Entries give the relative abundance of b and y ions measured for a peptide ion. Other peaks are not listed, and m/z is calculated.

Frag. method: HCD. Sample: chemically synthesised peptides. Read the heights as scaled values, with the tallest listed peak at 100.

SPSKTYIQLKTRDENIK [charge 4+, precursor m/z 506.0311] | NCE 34
[147.113] 55 (y_1+); [185.092] 46 (b_2+); [260.197] 15 (y_2+); [272.124] 7 (b_3+); [309.658] 9 (y_5++); [332.669] 4 (b_6++)
[372.884] 4 (y_9+++); [374.240] 8 (y_3+); [389.211] 3 (b_7++); [400.219] 11 (b_4+); [415.570] 4 (y_10+++); [438.233] 18 (y_7++)
[453.265] 15 (y_11+++); [501.267] 12 (b_5+); [502.280] 64 (y_8++); [503.282] 22 (y_4+); [507.619] 5 (y_12+++); [541.302] 22 (y_13+++)
[549.962] 3 (b_14+++); [558.822] 100 (y_9++); [584.000] 28 (y_14+++); [587.976] 15 (b_15+++); [613.011] 54 (y_15+++); [618.309] 5 (y_5+)
[622.852] 89 (y_10++); [624.353] 4 (b_11++); [625.671] 3 (b_16+++); [645.362] 28 (y_16+++); [664.330] 30 (b_6+); [679.394] 43 (y_11++)
[760.925] 31 (y_12++); [774.410] 4 (y_6+); [777.414] 12 (b_7+); [811.449] 68 (y_13++); [875.458] 14 (y_7+); [881.460] 11 (b_15++)
[905.473] 4 (b_8+); [919.013] 8 (y_15++); [1003.553] 11 (y_8+); [1116.637] 5 (y_9+); [1244.696] 4 (y_10+)

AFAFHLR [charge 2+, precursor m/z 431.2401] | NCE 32
[175.119] 14 (y_1+); [219.113] 33 (b_2+); [286.669] 14 (y_4++); [288.203] 11 (y_2+); [290.150] 7 (b_3+); [322.187] 15 (y_5++)
[395.722] 10 (y_6++); [425.262] 31 (y_3+); [572.330] 42 (y_4+); [643.367] 100 (y_5+); [790.436] 9 (y_6+)

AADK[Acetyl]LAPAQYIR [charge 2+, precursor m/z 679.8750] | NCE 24
[175.119] 2 (y_1+); [258.108] 2 (b_3+); [288.203] 2 (y_2+); [428.214] 19 (b_4+); [451.266] 5 (y_3+); [541.298] 28 (b_5+)
[551.324] 5 (y_9++); [579.325] 2 (y_4+); [608.838] 3 (y_10++); [612.335] 29 (b_6+); [650.362] 2 (y_5+); [747.415] 100 (y_6+)
[818.452] 75 (y_7+); [931.536] 30 (y_8+)

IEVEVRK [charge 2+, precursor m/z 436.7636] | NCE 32
[147.113] 2 (y_1+); [243.134] 44 (b_2+); [303.214] 4 (y_2+); [315.700] 8 (y_5++); [402.282] 30 (y_3+); [531.325] 32 (y_4+)
[630.393] 100 (y_5+); [759.436] 66 (y_6+)

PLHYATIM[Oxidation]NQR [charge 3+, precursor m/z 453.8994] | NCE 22
[175.119] 4 (y_1+); [211.144] 1 (b_2+); [256.137] 6 (b_4++); [282.632] 19 (y_4++); [291.655] 19 (b_5++); [303.178] 5 (y_2+)
[339.174] 21 (y_5++); [342.179] 23 (b_6++); [348.203] 8 (b_3+); [398.721] 12 (b_7++); [417.220] 44 (y_3+); [425.216] 2 (y_7++)
[472.239] 10 (b_8++); [506.748] 1 (y_8++); [511.266] 6 (b_4+); [564.256] 100 (y_4+); [575.277] 5 (y_9++); [582.303] 15 (b_5+)
[631.819] 3 (y_10++); [677.340] 19 (y_5+); [683.351] 49 (b_6+); [778.388] 20 (y_6+); [796.435] 11 (b_7+)

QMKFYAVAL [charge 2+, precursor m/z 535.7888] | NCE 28
[132.102] 98 (y_1+); [203.139] 100 (y_2+); [302.207] 4 (y_3+); [385.189] 16 (b_6++); [434.723] 10 (b_7++); [470.241] 10 (b_8++)
[769.370] 43 (b_6+); [811.471] 13 (y_7+); [868.439] 39 (b_7+); [939.476] 17 (b_8+)

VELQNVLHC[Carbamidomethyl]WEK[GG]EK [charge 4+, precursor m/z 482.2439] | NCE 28
[147.113] 9 (y_1+); [229.118] 72 (b_2+); [276.155] 12 (y_2+); [342.202] 11 (b_3+); [448.224] 2 (y_9+++); [470.261] 14 (b_4+)
[497.227] 4 (y_6++); [518.293] 45 (y_3+); [528.924] 5 (y_11+++); [565.756] 49 (y_7++); [566.619] 16 (y_12+++); [584.304] 32 (b_5+)
[622.298] 100 (y_8++); [640.316] 2 (b_10++); [647.336] 14 (y_4+); [671.832] 30 (y_9++); [683.372] 4 (b_6+); [728.854] 80 (y_10++)
[792.883] 33 (y_11++); [833.415] 10 (y_5+); [849.425] 3 (y_12++); [993.446] 27 (y_6+); [1130.505] 6 (y_7+); [1243.589] 1 (y_8+)

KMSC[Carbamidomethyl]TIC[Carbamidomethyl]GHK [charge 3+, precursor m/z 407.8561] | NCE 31
[147.113] 27 (y_1+); [251.116] 8 (y_4++); [260.143] 7 (b_2+); [284.172] 22 (y_2+); [341.193] 19 (y_3+); [347.175] 12 (b_3+)
[438.197] 4 (y_7++); [481.713] 4 (y_8++); [501.224] 100 (y_4+); [507.205] 12 (b_4+); [547.233] 5 (y_9++); [608.253] 22 (b_5+)
[614.308] 18 (y_5+); [715.356] 12 (y_6+); [962.418] 3 (y_8+)

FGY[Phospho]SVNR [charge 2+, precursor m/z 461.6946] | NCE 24
[175.119] 6 (y_1+); [205.097] 22 (b_2+); [289.162] 11 (y_2+); [388.160] 19 (y_6++); [388.230] 6 (y_3+); [448.127] 14 (b_3+)
[475.262] 25 (y_4+); [535.159] 4 (b_4+); [718.292] 49 (y_5+); [748.270] 1 (b_6+); [775.313] 100 (y_6+)

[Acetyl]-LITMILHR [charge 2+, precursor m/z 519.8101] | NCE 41
[175.119] 53 (y_1+); [269.186] 28 (b_2+); [269.677] 3 (y_4++); [312.178] 23 (y_2+); [335.197] 5 (y_5++); [370.234] 13 (b_3+)
[385.721] 6 (y_6++); [425.262] 42 (y_3+); [442.263] 1 (y_7++); [501.274] 2 (b_4+); [538.346] 57 (y_4+); [669.386] 57 (y_5+)
[770.434] 100 (y_6+); [883.518] 15 (y_7+)

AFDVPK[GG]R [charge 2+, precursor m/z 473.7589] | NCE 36
[175.119] 28 (y_1+); [219.113] 24 (b_2+); [334.140] 34 (b_3+); [417.257] 7 (y_2+); [514.310] 100 (y_3+); [613.378] 44 (y_4+)
[728.405] 58 (y_5+); [875.473] 2 (y_6+)